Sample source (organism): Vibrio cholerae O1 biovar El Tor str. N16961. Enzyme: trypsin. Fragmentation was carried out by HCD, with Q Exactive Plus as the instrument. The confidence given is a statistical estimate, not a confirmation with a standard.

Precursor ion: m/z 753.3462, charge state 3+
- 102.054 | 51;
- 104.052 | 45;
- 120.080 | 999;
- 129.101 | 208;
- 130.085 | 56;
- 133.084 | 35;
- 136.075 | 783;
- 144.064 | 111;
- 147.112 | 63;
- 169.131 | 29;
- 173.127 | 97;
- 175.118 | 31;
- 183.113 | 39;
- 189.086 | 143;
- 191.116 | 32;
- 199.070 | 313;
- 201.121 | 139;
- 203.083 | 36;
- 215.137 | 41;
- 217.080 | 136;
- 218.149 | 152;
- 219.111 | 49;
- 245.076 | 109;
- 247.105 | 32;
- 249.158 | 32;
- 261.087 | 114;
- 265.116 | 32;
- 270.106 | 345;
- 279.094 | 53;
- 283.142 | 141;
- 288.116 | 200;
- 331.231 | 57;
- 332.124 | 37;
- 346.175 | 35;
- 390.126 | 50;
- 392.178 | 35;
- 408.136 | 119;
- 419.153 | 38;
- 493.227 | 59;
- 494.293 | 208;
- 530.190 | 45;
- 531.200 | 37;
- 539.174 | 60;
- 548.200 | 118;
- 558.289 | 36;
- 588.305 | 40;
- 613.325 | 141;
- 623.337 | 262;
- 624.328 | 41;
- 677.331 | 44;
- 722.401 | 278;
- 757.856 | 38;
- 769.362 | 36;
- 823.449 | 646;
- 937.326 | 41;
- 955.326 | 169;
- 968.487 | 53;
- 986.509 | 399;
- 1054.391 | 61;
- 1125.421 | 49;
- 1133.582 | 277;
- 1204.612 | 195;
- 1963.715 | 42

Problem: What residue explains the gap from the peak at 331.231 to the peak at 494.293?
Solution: Gap 163.062: tyrosine (Y), residue mass 163.063.

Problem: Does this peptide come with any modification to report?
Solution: No, none to report.

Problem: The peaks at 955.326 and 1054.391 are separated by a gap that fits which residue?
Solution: The peaks are 99.065 apart, matching valine (V) with residue mass 99.068.

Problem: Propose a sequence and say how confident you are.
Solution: DTAMEYDEVAFYTVEYLAK
Match probability: 99%
Other candidates: nothing close

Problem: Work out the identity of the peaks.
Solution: 120.08 -> imm F, 136.08 -> imm Y, 823.45 -> y7, 986.51 -> y8, 270.11 -> b3-18, 199.07 -> b2-18, 722.40 -> y6, 1133.58 -> y9, 623.34 -> y5, 494.29 -> y4, 129.10 -> y1-18, 288.12 -> b3, 1204.61 -> y10, 955.33 -> b8, 218.15 -> y2, 189.09 -> a2, 201.12 -> y2-17, 217.08 -> b2, 408.14 -> int. EYD, 548.20 -> b5, 261.09 -> int. ME, 245.08 -> int. DE, 147.11 -> y1, 1054.39 -> b9, 539.17 -> int. MEYD, 493.23 -> int. YTVE, 331.23 -> y3, 130.09 -> y1-17, 279.09 -> int. YD, 968.49 -> y8-18, 102.05 -> imm E, 390.13 -> int. EYD-18, 219.11 -> int. AF, 1125.42 -> b10, 530.19 -> b5-18, 104.05 -> imm M, 937.33 -> b8-18, 419.15 -> b4, 332.12 -> int. AME, 558.29 -> y9-18(2+), 203.08 -> int. AM, 392.18 -> int. VEY, 265.12 -> int. YT, 191.12 -> int. AF-28, 247.11 -> int. YT-18